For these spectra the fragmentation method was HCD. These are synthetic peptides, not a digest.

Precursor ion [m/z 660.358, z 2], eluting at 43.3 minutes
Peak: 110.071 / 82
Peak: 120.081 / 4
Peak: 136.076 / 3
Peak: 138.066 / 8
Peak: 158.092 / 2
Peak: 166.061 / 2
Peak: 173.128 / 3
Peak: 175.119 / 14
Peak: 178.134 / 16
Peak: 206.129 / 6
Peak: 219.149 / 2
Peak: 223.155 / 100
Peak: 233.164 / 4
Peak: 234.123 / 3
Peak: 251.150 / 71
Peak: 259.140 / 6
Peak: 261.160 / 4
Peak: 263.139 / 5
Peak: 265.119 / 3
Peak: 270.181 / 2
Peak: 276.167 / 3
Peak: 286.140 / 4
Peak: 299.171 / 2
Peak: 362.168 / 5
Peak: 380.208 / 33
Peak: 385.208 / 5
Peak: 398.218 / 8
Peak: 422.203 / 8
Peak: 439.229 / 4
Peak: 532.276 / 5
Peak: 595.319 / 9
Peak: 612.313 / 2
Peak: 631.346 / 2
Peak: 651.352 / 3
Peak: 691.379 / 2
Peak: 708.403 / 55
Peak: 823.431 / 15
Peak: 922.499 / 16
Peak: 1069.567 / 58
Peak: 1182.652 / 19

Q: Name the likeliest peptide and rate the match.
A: HLFVDLGVYTR
How sure: 99%

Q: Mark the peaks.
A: 110.071: immonium H; 120.081: immonium F; 136.076: immonium Y; 158.092: y1-NH3; 175.119: y1; 223.155: a2; 233.164: internal-LF-CO; 251.150: b2; 259.140: y2-NH3; 261.160: internal-LF; 263.139: internal-VY; 265.119: internal-YT; 270.181: internal-LGV; 276.167: y2; 286.140: internal-DLG; 362.168: internal-FVD; 380.208: b3-H2O; 385.208: internal-VDLG; 398.218: b3; 422.203: y3-NH3; 439.229: y3; 595.319: y5; 612.313: b5; 651.352: precursor-H2O^2; 691.379: y6-NH3; 708.403: y6; 823.431: y7; 922.499: y8; 1069.567: y9; 1182.652: y10

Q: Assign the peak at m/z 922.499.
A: The ion at m/z 922.499 is y8, corresponding to the last 8 residues (VDLGVYTR), charge 1+.

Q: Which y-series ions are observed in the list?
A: y1, y2, y3, y5, y6, y7, y8, y9 and y10.

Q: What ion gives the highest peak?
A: That's a2 at m/z 223.155, in other words the first 2 residues (HL), charge 1+, minus CO.

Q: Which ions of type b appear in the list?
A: b2, b3 and b5.